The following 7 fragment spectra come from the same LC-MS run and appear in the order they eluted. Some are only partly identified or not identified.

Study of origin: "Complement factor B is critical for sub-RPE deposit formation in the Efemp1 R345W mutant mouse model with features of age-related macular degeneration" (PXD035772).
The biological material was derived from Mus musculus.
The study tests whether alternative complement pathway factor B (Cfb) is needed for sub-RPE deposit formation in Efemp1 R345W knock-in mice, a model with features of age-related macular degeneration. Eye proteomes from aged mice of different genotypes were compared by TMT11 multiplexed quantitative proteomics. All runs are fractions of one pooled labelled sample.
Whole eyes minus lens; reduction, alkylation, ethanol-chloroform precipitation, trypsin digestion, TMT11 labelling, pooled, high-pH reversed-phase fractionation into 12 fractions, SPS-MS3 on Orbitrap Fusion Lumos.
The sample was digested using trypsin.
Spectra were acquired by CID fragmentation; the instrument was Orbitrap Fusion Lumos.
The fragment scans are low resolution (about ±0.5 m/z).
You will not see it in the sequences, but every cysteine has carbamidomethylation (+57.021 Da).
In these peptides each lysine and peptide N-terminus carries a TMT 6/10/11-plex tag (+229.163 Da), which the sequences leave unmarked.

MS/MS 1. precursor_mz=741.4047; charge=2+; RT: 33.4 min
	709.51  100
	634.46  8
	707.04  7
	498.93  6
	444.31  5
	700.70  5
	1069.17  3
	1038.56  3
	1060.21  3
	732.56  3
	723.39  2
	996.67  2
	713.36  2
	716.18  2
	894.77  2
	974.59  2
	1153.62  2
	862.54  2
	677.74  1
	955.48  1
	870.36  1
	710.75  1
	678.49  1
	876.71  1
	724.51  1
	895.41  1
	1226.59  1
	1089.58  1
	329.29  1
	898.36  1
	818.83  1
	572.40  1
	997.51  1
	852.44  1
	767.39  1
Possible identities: {"VDQGTASM[Oxidation]AK": "probable, 90%"}
Monoisotopic mass: 1480.7961 Da | From protein: Isoform 2 of Inhibitor of nuclear factor kappa-B kinase-interacting protein (Ikbip, Q9DBZ1-2) | Location: 154-163 | Species: Mus musculus | Precursor neutral mass: 1480.795 Da
Ions assigned:
444.31 b2
1038.56 y8
732.56 precursor-18^2
713.36 b5-17

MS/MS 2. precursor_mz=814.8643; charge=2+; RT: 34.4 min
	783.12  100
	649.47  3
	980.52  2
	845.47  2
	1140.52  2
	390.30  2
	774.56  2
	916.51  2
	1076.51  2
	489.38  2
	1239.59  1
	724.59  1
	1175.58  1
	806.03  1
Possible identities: {"CVCPVSNTM[Oxidation]CR": "probable, 90%"}
Monoisotopic mass: 1627.7142 Da | From protein: EGF-containing fibulin-like extracellular matrix protein 1 (Efemp1, Q8BPB5) | Location: 377-387 | Species: Mus musculus | Precursor neutral mass: 1627.714 Da
Ions assigned:
649.47 b3
980.52 y8
845.47 b5
1140.52 y9
390.30 b1
489.38 b2
1239.59 y10

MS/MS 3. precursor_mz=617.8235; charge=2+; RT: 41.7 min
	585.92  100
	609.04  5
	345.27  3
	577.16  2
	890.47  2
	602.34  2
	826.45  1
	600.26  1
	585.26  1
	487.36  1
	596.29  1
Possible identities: {"DGIM[Oxidation]NLNGR": "possible, 60%", "DEMREVAR": "unlikely, 10%"}
Another sequence also explains some of the peaks.
Precursor neutral mass: 1233.632 Da
Ions assigned (first sequence):
609.04 precursor-18^2
345.27 b1
890.47 y8
487.36 a3

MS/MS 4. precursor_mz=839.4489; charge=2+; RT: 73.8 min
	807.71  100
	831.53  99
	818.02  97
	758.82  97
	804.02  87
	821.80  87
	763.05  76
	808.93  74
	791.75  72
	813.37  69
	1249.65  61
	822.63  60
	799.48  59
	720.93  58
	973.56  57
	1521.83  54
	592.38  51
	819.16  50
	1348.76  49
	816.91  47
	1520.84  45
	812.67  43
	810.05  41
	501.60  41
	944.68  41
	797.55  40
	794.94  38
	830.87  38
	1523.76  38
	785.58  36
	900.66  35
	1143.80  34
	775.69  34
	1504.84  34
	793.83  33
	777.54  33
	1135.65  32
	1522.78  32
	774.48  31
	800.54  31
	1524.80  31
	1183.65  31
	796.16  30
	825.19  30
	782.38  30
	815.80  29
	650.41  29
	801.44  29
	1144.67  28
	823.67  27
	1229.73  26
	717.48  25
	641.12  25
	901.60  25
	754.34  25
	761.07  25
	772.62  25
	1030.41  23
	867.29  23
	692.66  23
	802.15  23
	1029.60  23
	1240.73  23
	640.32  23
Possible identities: {"TVNNNQQSLFQR": "possible, 60%"}
Precursor neutral mass: 1676.883 Da
Ions assigned:
830.87 precursor-18^2
900.66 b6
650.41 y5
901.60 b6+i
754.34 b5-18
772.62 b5
640.32 b4-18

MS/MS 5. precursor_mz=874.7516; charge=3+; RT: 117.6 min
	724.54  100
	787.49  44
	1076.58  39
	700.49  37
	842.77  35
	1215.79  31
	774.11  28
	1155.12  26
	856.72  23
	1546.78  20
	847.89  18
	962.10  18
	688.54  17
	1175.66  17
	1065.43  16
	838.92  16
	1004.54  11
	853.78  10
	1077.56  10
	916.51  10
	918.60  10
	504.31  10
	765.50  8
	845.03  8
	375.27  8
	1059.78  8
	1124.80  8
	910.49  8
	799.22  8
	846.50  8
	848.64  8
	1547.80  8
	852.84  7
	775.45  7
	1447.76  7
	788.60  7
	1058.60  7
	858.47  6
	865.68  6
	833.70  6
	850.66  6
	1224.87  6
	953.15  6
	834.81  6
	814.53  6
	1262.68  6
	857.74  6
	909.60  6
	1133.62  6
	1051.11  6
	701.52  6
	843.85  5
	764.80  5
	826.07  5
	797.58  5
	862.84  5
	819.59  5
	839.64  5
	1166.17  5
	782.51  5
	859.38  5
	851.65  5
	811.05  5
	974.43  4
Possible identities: {"EDTLSTGAEENAVCESPVETVR": "confident, 99%"}
Monoisotopic mass: 2621.2329 Da | From protein: Breast carcinoma-amplified sequence 1 homolog (Bcas1, Q80YN3) | Location: 428-449 | Species: Mus musculus | Precursor neutral mass: 2621.233 Da
Ions assigned:
724.54 b12^2
787.49 y7
1076.58 y9
700.49 y6
1215.79 b21-18^2
774.11 b13^2
1546.78 b13
962.10 b16^2
688.54 b4
1175.66 y10
1004.54 b8
853.78 b14^2
1077.56 y9+i
916.51 y8
918.60 b15^2
504.31 y4
845.03 b14-18^2
375.27 y3
1124.80 b19^2
1547.80 b13+i
775.45 b5
1447.76 b12
788.60 y7+i
1058.60 y9-18
858.47 b6-18
953.15 b16-18^2
1262.68 b10
909.60 b15-18^2
1133.62 b9
1051.11 b18-18^2
701.52 y6+i
1166.17 b20-18^2

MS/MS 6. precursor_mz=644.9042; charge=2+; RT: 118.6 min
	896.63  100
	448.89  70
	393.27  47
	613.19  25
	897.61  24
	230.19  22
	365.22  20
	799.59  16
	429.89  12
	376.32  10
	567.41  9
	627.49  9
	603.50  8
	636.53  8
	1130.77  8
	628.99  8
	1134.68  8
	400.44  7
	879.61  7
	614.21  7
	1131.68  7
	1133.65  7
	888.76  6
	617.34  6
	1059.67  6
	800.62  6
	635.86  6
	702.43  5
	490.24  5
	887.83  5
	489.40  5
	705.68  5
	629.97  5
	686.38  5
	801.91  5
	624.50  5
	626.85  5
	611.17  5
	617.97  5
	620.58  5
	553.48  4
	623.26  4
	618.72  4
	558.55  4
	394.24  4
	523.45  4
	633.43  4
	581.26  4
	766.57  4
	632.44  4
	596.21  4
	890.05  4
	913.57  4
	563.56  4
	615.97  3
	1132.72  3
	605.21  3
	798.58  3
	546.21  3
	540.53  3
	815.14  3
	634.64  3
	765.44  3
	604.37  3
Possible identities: {"YPPVNLK": "confident, 99%"}
Monoisotopic mass: 1287.7957 Da | From protein: Collagen alpha-6(VI) chain (Col6a6, Q8C6K9) | Location: 2172-2178 | Species: Mus musculus | Precursor neutral mass: 1287.794 Da
Ions assigned:
896.63 y6
448.89 y6^2
393.27 b1
897.61 y6+i
365.22 a1
799.59 y5
376.32 y1
603.50 y3
879.61 y6-17
702.43 y4
490.24 b2
489.40 y2
686.38 b4
394.24 b1+i
913.57 b6
604.37 y3+i

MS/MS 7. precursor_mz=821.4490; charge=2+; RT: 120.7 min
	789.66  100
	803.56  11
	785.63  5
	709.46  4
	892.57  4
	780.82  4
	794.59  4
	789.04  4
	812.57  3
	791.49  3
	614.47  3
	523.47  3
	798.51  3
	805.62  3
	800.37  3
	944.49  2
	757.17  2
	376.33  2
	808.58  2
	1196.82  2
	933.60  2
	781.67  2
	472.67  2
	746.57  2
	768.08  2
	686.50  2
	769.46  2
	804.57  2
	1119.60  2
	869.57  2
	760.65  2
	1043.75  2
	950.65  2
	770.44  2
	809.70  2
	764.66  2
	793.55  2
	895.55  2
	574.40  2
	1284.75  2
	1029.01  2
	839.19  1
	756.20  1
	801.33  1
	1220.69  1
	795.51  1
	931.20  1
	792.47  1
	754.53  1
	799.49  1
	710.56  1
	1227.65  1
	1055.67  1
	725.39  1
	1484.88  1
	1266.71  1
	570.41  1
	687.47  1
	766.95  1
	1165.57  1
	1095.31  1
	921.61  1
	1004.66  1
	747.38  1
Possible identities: {"QSEM[Oxidation]LVGEFK": "probable, 90%"}
Monoisotopic mass: 1640.8849 Da | From protein: Uveal autoantigen with coiled-coil domains and ankyrin repeats (Uaca, Q8CGB3) | Location: 574-583 | Species: Mus musculus | Precursor neutral mass: 1640.883 Da
Ions assigned:
709.46 y4
812.57 precursor-18^2
791.49 y5-17
523.47 y2
376.33 y1
808.58 y5
933.60 b6
792.47 y5-17+i
710.56 y4+i